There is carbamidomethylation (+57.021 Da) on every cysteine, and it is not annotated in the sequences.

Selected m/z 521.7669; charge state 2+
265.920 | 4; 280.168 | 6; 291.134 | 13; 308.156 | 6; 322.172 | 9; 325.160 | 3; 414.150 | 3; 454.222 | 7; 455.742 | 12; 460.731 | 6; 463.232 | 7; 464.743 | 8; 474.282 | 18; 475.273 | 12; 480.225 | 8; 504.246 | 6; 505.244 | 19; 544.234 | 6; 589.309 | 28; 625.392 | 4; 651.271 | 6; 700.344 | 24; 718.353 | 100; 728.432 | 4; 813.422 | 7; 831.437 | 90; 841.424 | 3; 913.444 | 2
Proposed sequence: NPLEDWLR (prob. 99%)
Calculated mass: 1041.5243 Da | Bonds covered: 5 of 7 | Protein's organism: Mus musculus | Neutral mass: 1041.519 Da | Specificity: one end was not made by the enzyme | Order not fixed by the main ion series: W6-R8
Ion assignments: b3-NH3 = 308.16, y7-H2O^2 = 455.74, y7^2 = 464.74, y3 = 474.28, y4 = 589.31, y5-H2O = 700.34, y5 = 718.35, y6-H2O = 813.42, y6 = 831.44

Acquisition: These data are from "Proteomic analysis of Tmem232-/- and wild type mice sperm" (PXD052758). The sample originates from Mus musculus. Protein cleavage by trypsin. The measurements were made on timsTOF Pro. These are deconvoluted peaks, so an ion of higher charge, the precursor included, can appear at its 1+ m/z.